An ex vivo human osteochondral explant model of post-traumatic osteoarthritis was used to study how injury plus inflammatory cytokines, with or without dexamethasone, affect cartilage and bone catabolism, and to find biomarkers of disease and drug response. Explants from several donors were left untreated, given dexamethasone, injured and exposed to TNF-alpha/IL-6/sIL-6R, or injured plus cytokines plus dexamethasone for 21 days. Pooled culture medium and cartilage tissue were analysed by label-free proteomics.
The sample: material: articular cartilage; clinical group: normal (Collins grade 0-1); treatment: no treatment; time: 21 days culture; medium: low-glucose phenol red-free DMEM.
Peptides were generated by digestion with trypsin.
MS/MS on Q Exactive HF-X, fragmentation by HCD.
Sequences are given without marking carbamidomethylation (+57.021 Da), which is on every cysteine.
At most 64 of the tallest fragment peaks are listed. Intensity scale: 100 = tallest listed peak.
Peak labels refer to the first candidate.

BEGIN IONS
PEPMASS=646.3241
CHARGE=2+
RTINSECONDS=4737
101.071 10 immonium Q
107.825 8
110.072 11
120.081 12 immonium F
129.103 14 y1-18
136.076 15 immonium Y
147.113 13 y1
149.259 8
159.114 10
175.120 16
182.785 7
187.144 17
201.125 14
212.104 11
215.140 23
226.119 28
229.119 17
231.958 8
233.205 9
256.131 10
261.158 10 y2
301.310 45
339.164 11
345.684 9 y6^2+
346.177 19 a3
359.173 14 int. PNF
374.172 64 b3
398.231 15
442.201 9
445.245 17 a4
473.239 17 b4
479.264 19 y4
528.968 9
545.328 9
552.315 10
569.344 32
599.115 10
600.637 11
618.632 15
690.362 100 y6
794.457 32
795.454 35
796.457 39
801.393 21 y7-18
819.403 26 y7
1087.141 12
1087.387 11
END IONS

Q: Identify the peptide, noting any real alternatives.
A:
#1 (-17.03)-QYVVEPNFANK (99%)

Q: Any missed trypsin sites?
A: It has none.

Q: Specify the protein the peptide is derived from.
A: Vitrin (VIT, Q6UXI7), residues 438 to 448.

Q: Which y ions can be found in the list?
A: y1, y2, y4, y6 and y7.